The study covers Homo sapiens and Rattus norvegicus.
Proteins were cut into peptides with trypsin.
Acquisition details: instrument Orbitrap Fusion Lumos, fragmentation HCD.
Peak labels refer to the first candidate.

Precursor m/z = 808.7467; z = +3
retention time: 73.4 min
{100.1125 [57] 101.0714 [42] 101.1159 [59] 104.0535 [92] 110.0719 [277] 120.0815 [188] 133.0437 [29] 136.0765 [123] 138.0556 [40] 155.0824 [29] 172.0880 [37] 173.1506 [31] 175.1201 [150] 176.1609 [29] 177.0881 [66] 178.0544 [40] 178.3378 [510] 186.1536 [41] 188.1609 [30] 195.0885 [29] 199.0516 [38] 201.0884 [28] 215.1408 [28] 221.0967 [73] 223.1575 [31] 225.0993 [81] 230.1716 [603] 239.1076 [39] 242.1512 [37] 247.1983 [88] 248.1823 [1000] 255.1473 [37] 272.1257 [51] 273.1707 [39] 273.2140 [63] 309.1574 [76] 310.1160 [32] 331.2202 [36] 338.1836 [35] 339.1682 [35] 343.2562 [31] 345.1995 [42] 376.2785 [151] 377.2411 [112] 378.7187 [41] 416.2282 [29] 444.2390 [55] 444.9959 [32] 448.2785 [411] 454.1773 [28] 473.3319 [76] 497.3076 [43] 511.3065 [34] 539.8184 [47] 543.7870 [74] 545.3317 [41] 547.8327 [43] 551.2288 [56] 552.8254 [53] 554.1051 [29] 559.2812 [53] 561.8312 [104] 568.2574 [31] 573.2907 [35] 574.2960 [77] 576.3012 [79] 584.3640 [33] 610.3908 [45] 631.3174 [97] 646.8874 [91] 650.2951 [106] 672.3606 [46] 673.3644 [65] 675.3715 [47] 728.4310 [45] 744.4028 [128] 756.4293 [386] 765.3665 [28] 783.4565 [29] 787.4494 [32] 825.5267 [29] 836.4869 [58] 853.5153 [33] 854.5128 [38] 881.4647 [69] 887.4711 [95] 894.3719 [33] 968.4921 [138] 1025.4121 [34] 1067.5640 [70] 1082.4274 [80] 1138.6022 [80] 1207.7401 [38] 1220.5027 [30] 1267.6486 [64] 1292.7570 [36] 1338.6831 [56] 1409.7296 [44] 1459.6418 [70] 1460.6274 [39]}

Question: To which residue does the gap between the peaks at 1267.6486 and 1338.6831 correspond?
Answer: Taking the difference yields 71.0345, in agreement with alanine (A), residue mass 71.0371.

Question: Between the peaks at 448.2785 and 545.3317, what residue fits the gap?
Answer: The separation is 97.0532, consistent with proline (P) at residue mass 97.0528.

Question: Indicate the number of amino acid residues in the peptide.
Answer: 21 residues in total.

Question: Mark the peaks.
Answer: {"y1+ +R": 175.1201, "y4+ +SGP": 416.2282, "y6+ +QS": 631.3174, "y7+ +I": 744.4028, "y8+ +H": 881.4647, "y9+ +S": 968.4921, "y10+ +V": 1067.5640, "y11+ +A": 1138.6022, "y12+ +E": 1267.6486, "y13+ +A": 1338.6831, "y14+ +A": 1409.7296, "b1+ +(+229.16)-F": 377.2411, "b2+ +A": 448.2785, "b3+ +P": 545.3317, "b5+ +PN": 756.4293, "b6+ +M": 887.4711, "y2-NH3+": 255.1473, "a5+": 728.4310, "internal-AAE": 272.1257, "internal-PPN": 309.1574, "internal-SHI": 338.1836, "internal-PPNMQ": 568.2574, "Imm-Q": 101.0714, "Imm-M": 104.0535, "Imm-H": 110.0719, "Imm-F": 120.0815, "whole tag": 230.1716}

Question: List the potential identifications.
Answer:
- (+229.16)-FAPPNMQAAEAVSHIQSSGPR (99%)

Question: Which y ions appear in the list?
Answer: y1, y4, y6, y7, y8, y9, y10, y11, y12, y13 and y14.

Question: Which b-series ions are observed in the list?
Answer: b1, b2, b3, b5 and b6.

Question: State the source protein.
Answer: V-set and transmembrane domain-containing protein 2B (VSTM2B, A6NLU5, Homo sapiens), residues 152 to 172.